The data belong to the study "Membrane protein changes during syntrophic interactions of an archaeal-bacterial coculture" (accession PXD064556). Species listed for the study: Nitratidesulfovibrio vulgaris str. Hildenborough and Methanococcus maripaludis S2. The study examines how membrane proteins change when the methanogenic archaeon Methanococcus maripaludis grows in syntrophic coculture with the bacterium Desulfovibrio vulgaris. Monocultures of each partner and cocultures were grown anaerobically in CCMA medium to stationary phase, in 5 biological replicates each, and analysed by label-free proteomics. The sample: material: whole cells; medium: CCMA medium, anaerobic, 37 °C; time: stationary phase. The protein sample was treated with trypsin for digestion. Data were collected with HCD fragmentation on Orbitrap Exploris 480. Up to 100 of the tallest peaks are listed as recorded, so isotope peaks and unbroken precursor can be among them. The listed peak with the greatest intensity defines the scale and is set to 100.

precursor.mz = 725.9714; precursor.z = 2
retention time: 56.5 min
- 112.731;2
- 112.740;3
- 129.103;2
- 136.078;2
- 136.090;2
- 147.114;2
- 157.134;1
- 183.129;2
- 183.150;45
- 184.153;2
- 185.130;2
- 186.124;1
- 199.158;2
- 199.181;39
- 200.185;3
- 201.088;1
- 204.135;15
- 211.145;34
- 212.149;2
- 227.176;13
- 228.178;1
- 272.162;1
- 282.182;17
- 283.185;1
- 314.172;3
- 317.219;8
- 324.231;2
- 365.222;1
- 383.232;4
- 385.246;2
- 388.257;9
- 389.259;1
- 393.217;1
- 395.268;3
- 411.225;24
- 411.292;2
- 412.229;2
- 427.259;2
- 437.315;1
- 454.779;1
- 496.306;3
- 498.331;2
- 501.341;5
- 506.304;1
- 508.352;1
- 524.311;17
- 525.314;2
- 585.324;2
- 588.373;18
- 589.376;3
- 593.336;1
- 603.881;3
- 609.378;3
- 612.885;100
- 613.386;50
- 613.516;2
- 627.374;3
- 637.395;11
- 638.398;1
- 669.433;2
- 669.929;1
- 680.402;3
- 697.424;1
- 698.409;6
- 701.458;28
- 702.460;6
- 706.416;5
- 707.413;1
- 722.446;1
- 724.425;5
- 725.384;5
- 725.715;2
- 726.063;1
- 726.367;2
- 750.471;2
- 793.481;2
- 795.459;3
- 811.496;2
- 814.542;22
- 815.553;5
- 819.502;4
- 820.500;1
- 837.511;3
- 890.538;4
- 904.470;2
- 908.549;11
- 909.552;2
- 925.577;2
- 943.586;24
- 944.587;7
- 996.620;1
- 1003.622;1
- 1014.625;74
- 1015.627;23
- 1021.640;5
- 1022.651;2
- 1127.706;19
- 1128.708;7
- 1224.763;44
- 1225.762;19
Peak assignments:
y1 +K: 147.114
y2 +G: 204.135
y3 +I: 317.219
y4 +A: 388.257
y5 +L: 501.341
y6 +S: 588.373
y7 +I: 701.458
y8 +I: 814.542
y9 +E: 943.586
y10 +A: 1014.625
y11 +L: 1127.706
y12 +P: 1224.763
y12++: 612.885
y13++ +I: 669.433
b2 +II: 227.176
b3 +P: 324.231
b4 +L: 437.315
b5 +A: 508.352
b6 +E: 637.395
y1-H2O: 129.103
y2-H2O: 186.124
y9-H2O: 925.577
y10-H2O: 996.620
y12-H2O++: 603.881
a2: 199.181
int LA-CO: 157.134
int IP-CO: 183.150
int LA: 185.130
int AE: 201.088
int IP: 211.145
int SLA: 272.162
int PLA: 282.182
int LAE: 314.172
int ISLA: 385.246
int IPLA: 395.268
int PLAE: 411.225
int LAEI: 427.259
int PLAEI: 524.311
int IP-CO isotope: 184.153
a2 isotope: 200.185
int IP isotope: 212.149
b2 isotope: 228.178
int PLA isotope: 283.185
y4 isotope: 389.259
int PLAE isotope: 412.229
int PLAEI isotope: 525.314
y6 isotope: 589.376
y12++ isotope: 613.386
b6 isotope: 638.398
y13++ isotope: 669.929
y7 isotope: 702.460
y8 isotope: 815.553
y9 isotope: 944.587
y10 isotope: 1015.627
y11 isotope: 1128.708
y12 isotope: 1225.762
Sequences that fit:
* IIPLAEIISLAIGK (confidence 99%)
Formula: C69H123N15O18; Theoretical neutral mass: 1449.9171 Da; Precursor mass error: +7.7 ppm; Matched intensity: 87%; Protein: PHP domain protein (MMP0095, Q6M123)